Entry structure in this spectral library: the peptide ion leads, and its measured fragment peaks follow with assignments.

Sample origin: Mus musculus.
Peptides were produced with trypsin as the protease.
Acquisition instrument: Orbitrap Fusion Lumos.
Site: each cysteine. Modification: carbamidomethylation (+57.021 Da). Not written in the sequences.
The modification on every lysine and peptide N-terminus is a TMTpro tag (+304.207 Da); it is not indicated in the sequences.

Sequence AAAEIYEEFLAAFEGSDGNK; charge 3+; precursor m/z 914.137
110.071 4
120.080 21 immonium F
136.075 27 immonium Y
159.091 5
175.118 7
230.170 8
249.123 4
259.092 12 EE internal
293.112 18 YE internal
305.214 11 intact tag
324.186 5
376.251 7 b1
388.287 9
422.155 11 YEE internal
447.288 6 b2
451.319 28 y1
462.261 29
518.325 8 b3
526.782 18
565.362 6 y2
575.349 5
591.303 13
622.383 14 y3
646.364 5
647.367 41 b4
713.378 9
737.410 4 y4
759.448 6
760.451 100 b5
824.441 6 y5
881.462 14 y6
923.513 25 b6
970.494 4
971.495 10
1052.556 15 b7
1083.577 8
1156.572 9
1181.598 23 b8
1292.185 9
1328.669 6 b9
ID confidence: very high

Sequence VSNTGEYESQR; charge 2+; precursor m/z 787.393
110.071 2
136.075 5 immonium Y
158.092 3 y1-NH3
175.119 11 y1
216.098 4
230.170 6
255.145 5
286.151 2 y2-NH3
293.113 3
305.214 7 intact tag
316.096 4
342.177 2
373.182 2 y3-NH3
376.287 7 a1
390.209 11 y3
404.282 8 b1
451.319 2
491.314 2 b2
605.357 3 b3
682.314 10 y5
763.425 2 b5
769.365 2
868.377 4 y7
892.467 8 b6
969.425 4 y8
995.524 2
996.526 3
1066.440 2 y9-NH3
1083.467 3 y9
1170.498 10 y10
1269.566 2
1344.610 5
1354.607 3
1372.624 6
1383.612 3
1396.616 2
1399.627 20
1416.647 100
1418.826 3
1443.637 3
ID confidence: very high